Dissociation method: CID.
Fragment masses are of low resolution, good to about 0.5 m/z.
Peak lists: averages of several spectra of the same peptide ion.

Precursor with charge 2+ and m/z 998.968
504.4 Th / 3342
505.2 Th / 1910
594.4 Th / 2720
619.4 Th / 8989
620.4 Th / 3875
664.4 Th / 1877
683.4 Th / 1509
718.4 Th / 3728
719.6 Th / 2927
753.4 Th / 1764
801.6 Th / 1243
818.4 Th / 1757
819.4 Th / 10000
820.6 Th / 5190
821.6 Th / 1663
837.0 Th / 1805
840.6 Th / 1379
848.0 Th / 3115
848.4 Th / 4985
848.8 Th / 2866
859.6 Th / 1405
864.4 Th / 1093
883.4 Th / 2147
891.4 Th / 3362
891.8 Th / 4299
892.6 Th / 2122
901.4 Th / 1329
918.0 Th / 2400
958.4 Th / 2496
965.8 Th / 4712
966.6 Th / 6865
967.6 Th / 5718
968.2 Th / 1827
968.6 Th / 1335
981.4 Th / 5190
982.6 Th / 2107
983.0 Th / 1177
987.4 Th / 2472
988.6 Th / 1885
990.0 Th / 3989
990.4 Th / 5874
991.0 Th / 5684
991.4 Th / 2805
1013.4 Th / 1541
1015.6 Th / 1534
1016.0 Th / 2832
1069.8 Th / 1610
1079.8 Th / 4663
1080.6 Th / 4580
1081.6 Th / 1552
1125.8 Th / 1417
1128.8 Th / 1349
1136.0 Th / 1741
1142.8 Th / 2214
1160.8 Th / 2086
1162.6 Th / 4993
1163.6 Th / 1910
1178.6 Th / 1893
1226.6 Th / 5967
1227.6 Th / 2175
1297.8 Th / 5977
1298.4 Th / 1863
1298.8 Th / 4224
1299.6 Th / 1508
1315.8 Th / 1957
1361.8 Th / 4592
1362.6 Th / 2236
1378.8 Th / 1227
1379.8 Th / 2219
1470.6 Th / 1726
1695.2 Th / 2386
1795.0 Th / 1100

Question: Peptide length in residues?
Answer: 19 amino acid residues.

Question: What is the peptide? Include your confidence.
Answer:
- TNSPQTAAM(ox)LFTVDNDAGK (confidence 99%)

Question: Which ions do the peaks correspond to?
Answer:
- 504.4: y(5)
- 619.4: y(6) +D
- 718.4: y(7) +V
- 819.4: y(8) +T
- 966.6: y(9) +F
- 1079.8: y(10) +L
- 1226.6: y(11) +M(ox)
- 1297.8: y(12) +A
- 848.4: y(16)++
- 891.8: y(17)++ +S
- 1178.6: b(11)
- 1378.8: b(13) +TV
- 683.4: b(7)-NH3
- 753.4: b(8)-H2O
- 901.4: b(9)-NH3
- 1160.8: b(11)-H2O
- 990.4: parent-H2O++
- 620.4: y(6) iso1
- 820.6: y(8) iso1
- 1227.6: y(11) iso1

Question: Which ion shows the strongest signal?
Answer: The peak at m/z 819.4 belongs to y(8), i.e. the last 8 residues (TVDNDAGK), charge 1+.

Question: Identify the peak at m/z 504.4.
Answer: The peak at m/z 504.4 is assigned to y(5), which represents the last 5 residues (NDAGK), charge 1+.

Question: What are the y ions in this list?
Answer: y5, y6, y7, y8, y9, y10, y11, y12, y16 and y17.

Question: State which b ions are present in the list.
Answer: b11 and b13.